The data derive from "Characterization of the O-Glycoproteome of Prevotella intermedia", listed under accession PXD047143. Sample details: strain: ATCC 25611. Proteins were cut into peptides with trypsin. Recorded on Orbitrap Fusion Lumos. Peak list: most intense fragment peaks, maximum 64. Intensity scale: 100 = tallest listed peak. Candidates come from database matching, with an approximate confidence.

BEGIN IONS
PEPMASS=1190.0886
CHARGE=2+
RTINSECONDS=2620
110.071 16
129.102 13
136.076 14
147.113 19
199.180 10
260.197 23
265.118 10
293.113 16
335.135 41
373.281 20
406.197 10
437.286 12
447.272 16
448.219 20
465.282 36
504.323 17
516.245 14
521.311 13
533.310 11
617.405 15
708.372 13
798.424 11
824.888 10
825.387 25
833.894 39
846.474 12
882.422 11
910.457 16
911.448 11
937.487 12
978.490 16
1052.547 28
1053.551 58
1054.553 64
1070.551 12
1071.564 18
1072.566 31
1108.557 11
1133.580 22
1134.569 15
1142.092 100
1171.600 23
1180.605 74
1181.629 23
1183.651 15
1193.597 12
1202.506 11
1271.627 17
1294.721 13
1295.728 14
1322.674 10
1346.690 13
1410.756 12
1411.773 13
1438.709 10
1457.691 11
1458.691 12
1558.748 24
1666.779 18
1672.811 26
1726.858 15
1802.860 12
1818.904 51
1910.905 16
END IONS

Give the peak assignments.
H immonium	110.071
y1-H2O	129.102
Y immonium	136.076
y1	147.113
y2	260.197
b3	335.135
b4	448.219
y4	521.311
b6	708.372
b10	1108.557
y10	1134.569
y11	1271.627
y13	1457.691
y13 M+1	1458.691
y14	1558.748
y16	1818.904

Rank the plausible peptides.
{"GNYLLFLTADHGAAHNYNFLK": "good"}

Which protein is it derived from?
Alkaline phosphatase family protein (CTI16_11080, A0AAJ3V8Y9), residues 286 to 306; the same sequence is also encoded elsewhere (other genes: 13).

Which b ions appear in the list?
b3, b4, b6 and b10.

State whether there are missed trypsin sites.
None present.